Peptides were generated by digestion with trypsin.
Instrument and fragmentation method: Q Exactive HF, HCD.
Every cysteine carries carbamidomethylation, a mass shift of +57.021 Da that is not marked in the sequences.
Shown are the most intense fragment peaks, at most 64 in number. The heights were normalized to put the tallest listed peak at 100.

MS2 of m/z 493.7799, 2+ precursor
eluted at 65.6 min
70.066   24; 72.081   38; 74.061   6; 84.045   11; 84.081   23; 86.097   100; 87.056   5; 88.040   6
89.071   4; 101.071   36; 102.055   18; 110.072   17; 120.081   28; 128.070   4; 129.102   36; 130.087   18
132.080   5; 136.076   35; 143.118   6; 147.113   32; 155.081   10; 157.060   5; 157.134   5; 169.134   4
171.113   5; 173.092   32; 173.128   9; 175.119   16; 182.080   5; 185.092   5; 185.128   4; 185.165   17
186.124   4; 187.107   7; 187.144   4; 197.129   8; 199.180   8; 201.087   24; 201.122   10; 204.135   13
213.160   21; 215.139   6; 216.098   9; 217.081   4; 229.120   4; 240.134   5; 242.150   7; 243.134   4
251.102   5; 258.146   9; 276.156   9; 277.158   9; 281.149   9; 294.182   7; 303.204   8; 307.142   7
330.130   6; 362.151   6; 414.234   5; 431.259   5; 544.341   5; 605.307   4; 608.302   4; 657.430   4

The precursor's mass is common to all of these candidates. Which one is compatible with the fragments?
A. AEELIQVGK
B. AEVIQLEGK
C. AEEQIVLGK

(A)

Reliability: 99%
Marked peaks: 147.11 -> y1 | 204.14 -> y2 | 303.20 -> y3 | 431.26 -> y4 | 544.34 -> y5 | 657.43 -> y6 | 201.09 -> b2 | 330.13 -> b3 | 129.10 -> y1-H2O | 130.09 -> y1-NH3 | 186.12 -> y2-H2O | 187.11 -> y2-NH3 | 414.23 -> y4-NH3 | 173.09 -> a2 | 72.08 -> imm(V) | 84.05 -> imm(E-H2O) | 84.08 -> imm(K-NH3) | 86.10 -> imm(L/I) | 101.07 -> imm(Q) | 102.06 -> imm(E)